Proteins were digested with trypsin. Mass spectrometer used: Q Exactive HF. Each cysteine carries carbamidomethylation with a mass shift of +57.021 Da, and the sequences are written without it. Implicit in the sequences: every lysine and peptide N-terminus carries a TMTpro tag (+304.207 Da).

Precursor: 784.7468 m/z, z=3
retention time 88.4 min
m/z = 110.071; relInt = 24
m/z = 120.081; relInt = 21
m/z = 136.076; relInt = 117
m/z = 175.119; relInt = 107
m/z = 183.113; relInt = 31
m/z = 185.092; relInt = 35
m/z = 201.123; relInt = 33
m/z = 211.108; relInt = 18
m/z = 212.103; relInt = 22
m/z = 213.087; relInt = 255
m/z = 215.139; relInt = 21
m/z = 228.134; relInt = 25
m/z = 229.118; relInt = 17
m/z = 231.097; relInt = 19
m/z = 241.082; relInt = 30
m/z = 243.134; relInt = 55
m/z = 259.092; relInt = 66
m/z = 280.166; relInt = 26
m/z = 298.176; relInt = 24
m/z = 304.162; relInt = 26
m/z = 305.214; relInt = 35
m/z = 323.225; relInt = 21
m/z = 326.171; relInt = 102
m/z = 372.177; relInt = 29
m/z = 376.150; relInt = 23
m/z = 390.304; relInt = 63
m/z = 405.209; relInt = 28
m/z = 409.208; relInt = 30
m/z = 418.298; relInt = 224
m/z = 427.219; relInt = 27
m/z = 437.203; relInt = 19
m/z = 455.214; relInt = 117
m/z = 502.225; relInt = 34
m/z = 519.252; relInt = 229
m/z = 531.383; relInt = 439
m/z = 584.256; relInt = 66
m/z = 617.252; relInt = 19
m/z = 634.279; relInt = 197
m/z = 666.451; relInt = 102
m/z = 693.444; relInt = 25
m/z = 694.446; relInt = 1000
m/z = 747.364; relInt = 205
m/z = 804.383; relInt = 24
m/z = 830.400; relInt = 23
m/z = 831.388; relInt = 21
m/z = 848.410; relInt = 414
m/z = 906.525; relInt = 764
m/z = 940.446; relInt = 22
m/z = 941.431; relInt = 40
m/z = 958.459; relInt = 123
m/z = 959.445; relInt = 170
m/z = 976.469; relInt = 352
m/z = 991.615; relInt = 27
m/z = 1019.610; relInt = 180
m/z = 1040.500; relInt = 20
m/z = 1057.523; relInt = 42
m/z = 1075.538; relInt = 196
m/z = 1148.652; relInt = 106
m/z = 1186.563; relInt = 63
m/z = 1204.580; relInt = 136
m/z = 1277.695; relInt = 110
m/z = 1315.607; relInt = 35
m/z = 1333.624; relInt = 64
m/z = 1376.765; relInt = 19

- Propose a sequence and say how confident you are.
  - ILYPDLEEVQTLDNTER | 0.99

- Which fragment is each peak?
  y1 175.119, y2 304.162, y3 405.209, y4 519.252, y5 634.279, y6 747.364, y7 848.410, y8 976.469, y9 1075.538, y10 1204.580, y11 1333.624, b1 418.298, b2 531.383, b3 694.446, b5 906.525, b6 1019.610, b7 1148.652, b8 1277.695, b9 1376.765, y4-NH3 502.225, y5-NH3 617.252, y7-H2O 830.400, y7-NH3 831.388, y8-H2O 958.459, y8-NH3 959.445, y9-H2O 1057.523, y10-H2O 1186.563, y11-H2O 1315.607, a1 390.304, a3 666.451, a6 991.615, int(PD-CO) 185.092, int(DL-CO) 201.123, int(PD) 213.087, int(TL) 215.139, int(VQ) 228.134, int(DL) 229.118, int(TE) 231.097, int(EE-H2O) 241.082, int(LE) 243.134, int(EE) 259.092, int(PDL) 326.171, int(LEE) 372.177, int(YPD) 376.150, int(PDLE) 455.214, int(PDLEE) 584.256, Imm-Y 136.076, tag ion 305.214

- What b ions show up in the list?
  b1, b2, b3, b5, b6, b7, b8 and b9.

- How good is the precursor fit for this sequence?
  Against the calculated m/z of 784.7466, the error is +0.2 ppm.

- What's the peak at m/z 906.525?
  The signal at m/z 906.525 corresponds to b5, namely the first 5 residues (ILYPD), charge 1+.

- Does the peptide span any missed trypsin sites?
  The peptide contains none.